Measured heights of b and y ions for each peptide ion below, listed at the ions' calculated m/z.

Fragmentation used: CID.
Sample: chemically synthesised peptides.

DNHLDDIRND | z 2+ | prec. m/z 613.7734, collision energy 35
(248.088 0.01) [y2]
(355.641 0.02) [b6++]
(367.136 0.23) [b3]
(404.189 0.12) [y3]
(480.220 0.20) [b4]
(490.233 0.14) [b8++]
(499.239 0.60) [y8++]
(517.273 1.00) [y4]
(547.255 0.22) [b9++]
(556.260 0.53) [y9++]
(595.247 0.33) [b5]
(632.300 0.15) [y5]
(710.274 0.58) [b6]
(747.327 0.50) [y6]
(823.358 0.07) [b7]
(860.411 0.41) [y7]
(979.459 0.03) [b8]
(997.470 0.04) [y8]

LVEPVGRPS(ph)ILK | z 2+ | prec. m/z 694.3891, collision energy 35
(213.160 0.03) [b2]
(260.197 0.03) [y2]
(342.202 0.10) [b3]
(373.281 0.02) [y3]
(376.227 0.02) [b7++]
(397.220 0.03) [y6++]
(425.731 0.05) [y7++]
(439.255 0.02) [b4]
(475.265 0.17) [y8++]
(508.252 0.22) [b9++]
(523.792 0.57) [y9++]
(538.324 0.05) [b5]
(540.279 0.11) [y4]
(564.794 0.02) [b10++]
(588.313 0.14) [y10++]
(595.345 0.06) [b6]
(621.336 0.04) [b11++]
(637.332 0.37) [y5]
(637.847 1.00) [y11++]
(751.446 0.22) [b7]
(793.433 0.03) [y6]
(848.499 0.02) [b8]
(850.455 0.08) [y7]
(949.523 0.08) [y8]
(1015.497 0.01) [b9]
(1046.576 0.26) [y9]
(1128.581 0.01) [b10]
(1175.618 0.04) [y10]
(1241.665 0.08) [b11]

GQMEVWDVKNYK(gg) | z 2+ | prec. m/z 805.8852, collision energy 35
(261.156 0.22) [y1]
(317.128 0.04) [b3]
(424.219 0.13) [y2]
(446.170 0.08) [b4]
(538.262 0.16) [y3]
(545.239 0.20) [b5]
(583.304 0.02) [y8++]
(647.825 0.04) [y9++]
(666.357 0.59) [y4]
(675.811 0.02) [b11++]
(713.345 0.31) [y10++]
(731.318 0.21) [b6]
(765.425 0.40) [y5]
(777.375 0.15) [y11++]
(846.345 0.10) [b7]
(880.452 0.54) [y6]
(945.413 0.33) [b8]
(1066.532 1.00) [y7]
(1073.508 0.03) [b9]
(1165.600 0.27) [y8]
(1187.551 0.11) [b10]
(1294.643 0.10) [y9]
(1350.615 0.32) [b11]
(1425.683 0.04) [y10]

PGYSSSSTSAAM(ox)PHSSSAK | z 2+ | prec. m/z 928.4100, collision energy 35
(305.182 0.03) [y3]
(318.145 0.02) [b3]
(392.214 0.05) [y4]
(405.177 0.07) [b4]
(479.246 0.12) [y5]
(492.209 0.05) [b5]
(579.241 0.02) [b6]
(595.777 0.03) [y12++]
(616.305 0.07) [y6]
(639.293 0.01) [y13++]
(666.273 0.02) [b7]
(713.358 1.00) [y7]
(726.325 0.05) [y15++]
(732.807 0.02) [b15++]
(767.321 0.05) [b8]
(769.841 0.09) [y16++]
(819.839 0.05) [b17++]
(851.373 0.05) [y17++]
(854.353 0.10) [b9]
(855.357 0.07) [b18++]
(860.393 0.22) [y8]
(879.884 0.10) [y18++]
(996.427 0.09) [b11]
(1002.467 0.19) [y10]
(1089.499 0.28) [y11]
(1143.462 0.19) [b12]
(1190.547 0.15) [y12]
(1277.579 0.20) [y13]
(1364.611 0.06) [y14]
(1377.574 0.05) [b14]
(1451.643 0.10) [y15]
(1464.606 0.05) [b15]
(1538.675 0.02) [y16]
(1551.638 0.02) [b16]

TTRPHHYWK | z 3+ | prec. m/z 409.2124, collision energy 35
(147.113 0.04) [y1]
(203.103 0.02) [b2]
(297.161 0.06) [b5++]
(317.161 1.00) [y4++]
(333.192 0.06) [y2]
(359.204 0.05) [b3]
(365.691 0.17) [b6++]
(385.690 0.03) [y5++]
(434.217 0.07) [y6++]
(447.222 0.19) [b7++]
(456.257 0.03) [b4]
(496.255 0.31) [y3]
(512.267 0.15) [y7++]
(540.262 0.30) [b8++]
(562.791 0.21) [y8++]
(593.315 0.49) [b5]
(633.314 0.11) [y4]
(730.374 0.03) [b6]
(893.438 0.01) [b7]

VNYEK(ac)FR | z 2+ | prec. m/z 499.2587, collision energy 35
(175.119 0.04) [y1]
(214.119 0.35) [b2]
(322.187 0.15) [y2]
(377.182 0.15) [b3]
(392.703 0.13) [y5++]
(449.725 0.10) [y6++]
(492.293 0.26) [y3]
(506.225 0.02) [b4]
(621.336 0.33) [y4]
(676.330 0.06) [b5]
(784.399 1.00) [y5]
(823.398 0.05) [b6]
(898.442 0.08) [y6]

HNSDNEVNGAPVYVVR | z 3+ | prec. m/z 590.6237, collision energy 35
(187.132 0.03) [y3++]
(274.187 0.02) [y2]
(349.130 0.02) [b6++]
(366.724 0.53) [y6++]
(373.256 0.02) [y3]
(398.665 0.12) [b7++]
(402.242 0.04) [y7++]
(455.686 0.04) [b8++]
(484.197 0.33) [b9++]
(487.775 0.09) [y9++]
(519.715 0.64) [b10++]
(536.319 0.09) [y4]
(537.309 0.05) [y10++]
(568.211 0.02) [b5]
(617.776 0.02) [b12++]
(635.388 0.03) [y5]
(697.254 0.18) [b6]
(699.308 0.02) [b13++]
(732.440 1.00) [y6]
(748.842 0.03) [b14++]
(796.322 0.12) [b7]
(798.376 0.02) [b15++]
(803.477 0.03) [y7]
(860.499 0.08) [y8]
(967.386 0.03) [b9]
(974.542 0.13) [y9]
(1038.424 0.11) [b10]

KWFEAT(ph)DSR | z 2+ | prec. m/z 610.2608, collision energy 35
(262.151 1.00) [y2]
(315.182 0.08) [b2]
(331.668 0.01) [b5++]
(377.178 0.14) [y3]
(453.174 0.01) [y7++]
(462.250 0.06) [b3]
(479.689 0.02) [b7++]
(546.213 0.11) [y8++]
(558.192 0.04) [y4]
(591.293 0.09) [b4]
(629.229 0.06) [y5]
(662.330 0.06) [b5]
(758.272 0.04) [y6]
(843.344 0.05) [b6]
(905.340 0.24) [y7]
(958.371 0.48) [b7]
(1045.403 0.01) [b8]
(1091.419 0.27) [y8]

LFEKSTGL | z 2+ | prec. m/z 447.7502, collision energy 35
(189.123 0.02) [y2]
(261.160 0.34) [b2]
(377.203 0.01) [y4]
(382.203 0.03) [b7++]
(390.202 0.06) [b3]
(391.208 0.07) [y7++]
(505.298 0.11) [y5]
(605.329 0.02) [b5]
(634.341 1.00) [y6]
(706.377 0.03) [b6]
(763.398 0.05) [b7]
(781.409 0.13) [y7]

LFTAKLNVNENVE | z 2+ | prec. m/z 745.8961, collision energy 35
(247.129 0.02) [y2]
(261.160 0.02) [b2]
(361.172 0.02) [y3]
(362.207 0.02) [b3]
(433.245 0.02) [b4]
(490.214 0.02) [y4]
(561.340 0.04) [b5]
(565.296 0.02) [y10++]
(604.257 0.12) [y5]
(615.820 0.08) [y11++]
(622.835 0.19) [b11++]
(672.370 1.00) [b12++]
(674.424 0.12) [b6]
(689.354 0.01) [y12++]
(703.326 0.05) [y6]
(788.466 0.07) [b7]
(817.369 0.06) [y7]
(887.535 0.25) [b8]
(930.453 0.04) [y8]
(1001.578 0.06) [b9]
(1058.548 0.03) [y9]
(1129.585 0.03) [y10]
(1130.620 0.08) [b10]
(1230.632 0.05) [y11]
(1244.663 0.06) [b11]